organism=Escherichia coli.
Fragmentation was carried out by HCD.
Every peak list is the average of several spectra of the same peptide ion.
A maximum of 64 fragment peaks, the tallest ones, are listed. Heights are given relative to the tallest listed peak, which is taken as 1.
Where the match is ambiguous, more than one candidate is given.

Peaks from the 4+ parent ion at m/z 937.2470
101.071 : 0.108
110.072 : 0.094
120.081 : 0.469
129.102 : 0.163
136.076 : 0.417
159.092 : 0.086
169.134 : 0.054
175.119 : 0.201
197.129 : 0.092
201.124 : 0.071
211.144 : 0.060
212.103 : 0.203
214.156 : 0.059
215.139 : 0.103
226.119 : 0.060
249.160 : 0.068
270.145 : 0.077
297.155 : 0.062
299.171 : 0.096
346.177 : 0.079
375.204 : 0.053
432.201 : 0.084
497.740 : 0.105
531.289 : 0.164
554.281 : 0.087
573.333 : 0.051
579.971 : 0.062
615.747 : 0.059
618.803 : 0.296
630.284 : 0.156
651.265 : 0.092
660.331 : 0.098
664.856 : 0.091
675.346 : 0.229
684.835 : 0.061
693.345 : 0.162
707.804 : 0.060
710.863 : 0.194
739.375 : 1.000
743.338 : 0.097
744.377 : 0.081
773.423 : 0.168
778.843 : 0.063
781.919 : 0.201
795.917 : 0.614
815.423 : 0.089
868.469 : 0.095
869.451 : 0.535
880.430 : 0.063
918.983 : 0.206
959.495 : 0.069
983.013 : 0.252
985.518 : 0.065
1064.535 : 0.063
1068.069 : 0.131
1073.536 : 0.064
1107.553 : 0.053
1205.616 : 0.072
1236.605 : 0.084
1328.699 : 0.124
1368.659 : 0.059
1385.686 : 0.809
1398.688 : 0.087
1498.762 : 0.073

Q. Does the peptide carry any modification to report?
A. No, none.

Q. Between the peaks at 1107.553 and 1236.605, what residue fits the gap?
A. The observed gap, 129.052, agrees with the residue mass of glutamate (E), 129.043.

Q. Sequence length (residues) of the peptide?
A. 34 residues.

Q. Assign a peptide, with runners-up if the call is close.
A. DRVSGDIHNIELAGIFVQIGLLPNTNWLEGAVER
Confidence: 99%
Also possible: -

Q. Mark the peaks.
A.
immonium Q: 101.071
immonium H: 110.072
immonium F: 120.081
immonium W: 159.092
y1: 175.119
int(LP): 211.144
int(PN): 212.103
int(QIG): 299.171
int(FVQ): 375.204
b8-NH3²⁺: 432.201
b9²⁺: 497.740
y5: 531.289
b10²⁺: 554.281
b16³⁺: 579.971
b11²⁺: 618.803
b6: 630.284
y6: 660.331
b12²⁺: 675.346
y12-NH3²⁺: 684.835
y12²⁺: 693.345
b13²⁺: 710.863
b14²⁺: 739.375
y7: 773.423
b15²⁺: 795.917
b16²⁺: 869.451
b8: 880.430
b17²⁺: 918.983
y8: 959.495
b18²⁺: 983.013
b20²⁺: 1068.069
y9: 1073.536
b10: 1107.553
b11: 1236.605
b25-NH3²⁺: 1328.699
y12-NH3: 1368.659
y12: 1385.686
y13: 1498.762

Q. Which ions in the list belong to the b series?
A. b6, b8, b9, b10, b11, b12, b13, b14, b15, b16, b17, b18 and b20.

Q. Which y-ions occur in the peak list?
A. y1, y5, y6, y7, y8, y9, y12 and y13.

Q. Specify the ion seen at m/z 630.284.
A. m/z: 630.284 | Ion: b6 | Description: the first 6 residues (DRVSGD), charge 1+

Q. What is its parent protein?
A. Alkyl hydroperoxide reductase subunit F (ahpF, P35340), residues 431 to 464.